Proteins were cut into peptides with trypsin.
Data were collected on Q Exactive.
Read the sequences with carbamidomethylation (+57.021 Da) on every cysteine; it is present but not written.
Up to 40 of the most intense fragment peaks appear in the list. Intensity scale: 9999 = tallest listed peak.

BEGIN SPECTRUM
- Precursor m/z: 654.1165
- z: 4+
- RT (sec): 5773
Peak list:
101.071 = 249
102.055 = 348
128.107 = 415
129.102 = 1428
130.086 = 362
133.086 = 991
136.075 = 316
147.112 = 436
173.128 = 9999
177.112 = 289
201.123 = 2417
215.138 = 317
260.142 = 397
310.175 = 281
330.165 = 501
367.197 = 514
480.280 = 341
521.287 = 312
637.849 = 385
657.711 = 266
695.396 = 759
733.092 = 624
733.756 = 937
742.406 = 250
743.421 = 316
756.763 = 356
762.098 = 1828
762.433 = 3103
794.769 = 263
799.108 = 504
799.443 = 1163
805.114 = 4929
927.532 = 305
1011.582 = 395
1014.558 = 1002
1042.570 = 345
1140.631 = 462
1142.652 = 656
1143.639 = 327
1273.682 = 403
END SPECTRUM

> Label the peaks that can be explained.
y1 +K (147.112) | y2 +Y (310.175) | y3 +G (367.197) | y4 +L (480.280) | y6 +YV (742.406) | y8 +GK (927.532) | y9 +S (1014.558) | y10 +K (1142.652) | y11 +M (1273.682) | y13++ +LV (743.421) | y18++ (1042.570) | y18+++ (695.396) | y19+++ +I (733.092) | y20+++ +S (762.098) | y21+++ +E (805.114) | b2 +SL (201.123) | b3 +E (330.165) | y1-H2O (129.102) | y1-NH3 (130.086) | b21-H2O++ (1143.639) | a2 (173.128) | internal-MK (260.142) | immonium Q (101.071) | immonium E (102.055) | immonium Y (136.075) | y20+++ M+1 (762.433)

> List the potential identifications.
SLESINSRLQLVMKSGKYVLGYK [secure, 99%]

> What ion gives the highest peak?
m/z 173.128 represents a2, namely the first 2 residues (SL), charge 1+, minus CO.

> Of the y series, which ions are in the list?
y1, y2, y3, y4, y6, y8, y9, y10, y11, y13, y18, y19, y20 and y21.

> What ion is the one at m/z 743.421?
That peak, m/z 743.421, is y13++: the last 13 residues (LVMKSGKYVLGYK), charge 2+.

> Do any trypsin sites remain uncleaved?
No cut occurred after R8, K14 and K17, so the count is 3.